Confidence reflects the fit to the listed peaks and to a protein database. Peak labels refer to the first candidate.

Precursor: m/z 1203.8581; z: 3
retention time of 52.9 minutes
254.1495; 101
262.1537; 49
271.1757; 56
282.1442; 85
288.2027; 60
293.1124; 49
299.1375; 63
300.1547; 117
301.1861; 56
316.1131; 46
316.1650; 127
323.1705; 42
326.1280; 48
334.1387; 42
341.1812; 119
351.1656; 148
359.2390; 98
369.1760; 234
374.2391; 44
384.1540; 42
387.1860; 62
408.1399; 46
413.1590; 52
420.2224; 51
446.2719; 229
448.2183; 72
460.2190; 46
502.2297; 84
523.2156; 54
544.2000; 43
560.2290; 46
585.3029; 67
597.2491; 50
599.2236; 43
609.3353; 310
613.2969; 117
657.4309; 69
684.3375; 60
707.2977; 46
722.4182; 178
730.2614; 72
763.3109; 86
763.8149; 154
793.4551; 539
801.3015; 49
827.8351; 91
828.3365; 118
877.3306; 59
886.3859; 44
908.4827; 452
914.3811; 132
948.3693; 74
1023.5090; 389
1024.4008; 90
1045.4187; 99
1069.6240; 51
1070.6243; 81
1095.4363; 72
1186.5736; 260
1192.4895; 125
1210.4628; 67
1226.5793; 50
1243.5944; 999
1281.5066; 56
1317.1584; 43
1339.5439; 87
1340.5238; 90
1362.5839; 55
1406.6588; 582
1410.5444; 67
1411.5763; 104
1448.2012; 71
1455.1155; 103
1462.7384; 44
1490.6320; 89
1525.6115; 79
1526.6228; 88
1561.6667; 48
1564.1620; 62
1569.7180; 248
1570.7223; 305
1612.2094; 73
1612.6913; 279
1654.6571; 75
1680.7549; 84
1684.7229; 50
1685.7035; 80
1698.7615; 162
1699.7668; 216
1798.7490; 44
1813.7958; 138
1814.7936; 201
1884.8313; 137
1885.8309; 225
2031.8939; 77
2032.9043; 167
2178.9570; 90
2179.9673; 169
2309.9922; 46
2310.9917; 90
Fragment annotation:
* 1243.59 = y11
* 1406.66 = y12
* 793.46 = y7
* 908.48 = y8
* 1023.51 = y9
* 609.34 = y5
* 1570.72 = y13 M+1
* 1186.57 = y10
* 1569.72 = y13
* 369.18 = b4-H2O
* 446.27 = y4
* 1885.83 = y16 M+1
* 1699.77 = y14 M+1
* 1814.79 = y15 M+1
* 722.42 = y6
* 2179.97 = y18 M+1
* 2032.90 = y17 M+1
* 1698.76 = y14
* 1813.80 = y15
* 1884.83 = y16
* 316.17 = int(PFA)
* 613.30 = b6-H2O
* 300.15 = b3
* 359.24 = y3
* 2178.96 = y18
* 2310.99 = y19 M+1
* 282.14 = b3-H2O
* 502.23 = int(PFAGE)
* 1680.75 = y14-H2O
* 2031.89 = y17
* 387.19 = b4
* 288.20 = y2
* 684.34 = b7-H2O
* 271.18 = y2-NH3
* 413.16 = int(MSGH)
* 293.11 = int(EY)
* 326.13 = int(GHM)
* 408.14 = int(DEY)
* 316.11 = int(ADE)
* 707.30 = b14-H2O²⁺
* 2309.99 = y19
* 334.14 = int(FAD)
* 384.15 = int(YYG)
Sequences that fit:
* ELGSPFAGEMSGHMFFADEYYGYDDALYSALR: high, 99%
Monoisotopic mass: 3608.5541 Da | Matched intensity: 64% | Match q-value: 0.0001 | From protein: Phosphomannomutase/phosphoglucomutase (PMM /PGM) (COPRO5265_0166, B5Y6Y9) | Taxon: Coprothermobacter proteolyticus

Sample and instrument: Recorded for this sample: organism: SEM1b microbial consortium (Ruminiclostridium thermocellum, Coprothermobacter proteolyticus, Methanothermobacter thermautotrophicus and others); material: cells from culture; medium: spruce cellulose medium; time: 18 h. The sample was digested using trypsin. Spectra were acquired by HCD fragmentation; the instrument was Q Exactive.